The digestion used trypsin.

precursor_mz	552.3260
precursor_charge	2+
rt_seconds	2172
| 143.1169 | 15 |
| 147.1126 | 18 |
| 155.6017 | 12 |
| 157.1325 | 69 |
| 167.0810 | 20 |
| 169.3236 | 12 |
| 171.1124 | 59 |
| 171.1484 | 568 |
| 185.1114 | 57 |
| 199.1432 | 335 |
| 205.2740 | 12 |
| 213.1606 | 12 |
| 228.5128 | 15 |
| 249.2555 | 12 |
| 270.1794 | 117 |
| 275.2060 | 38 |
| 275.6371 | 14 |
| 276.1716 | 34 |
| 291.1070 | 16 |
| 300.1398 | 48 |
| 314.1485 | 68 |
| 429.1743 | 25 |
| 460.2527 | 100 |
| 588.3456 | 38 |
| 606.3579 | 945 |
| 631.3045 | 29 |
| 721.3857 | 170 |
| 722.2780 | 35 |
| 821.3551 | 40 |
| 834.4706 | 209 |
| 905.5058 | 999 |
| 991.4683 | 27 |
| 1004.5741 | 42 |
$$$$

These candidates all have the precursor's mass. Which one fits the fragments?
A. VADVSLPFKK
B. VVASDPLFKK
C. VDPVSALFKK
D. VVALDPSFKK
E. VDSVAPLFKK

Answer: D (VVALDPSFKK). Series b and y, matched ions: 4 for A, 7 for B, 3 for C, 9 for D and 3 for E.

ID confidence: 99%
Assigned peaks:
143.1169: int VA-28
147.1126: y1
171.1124: int VA
171.1484: a2
199.1432: b2
270.1794: b3
275.2060: y2
276.1716: int FK
460.2527: int PSFK
588.3456: y5-18
606.3579: y5
721.3857: y6
834.4706: y7
905.5058: y8
1004.5741: y9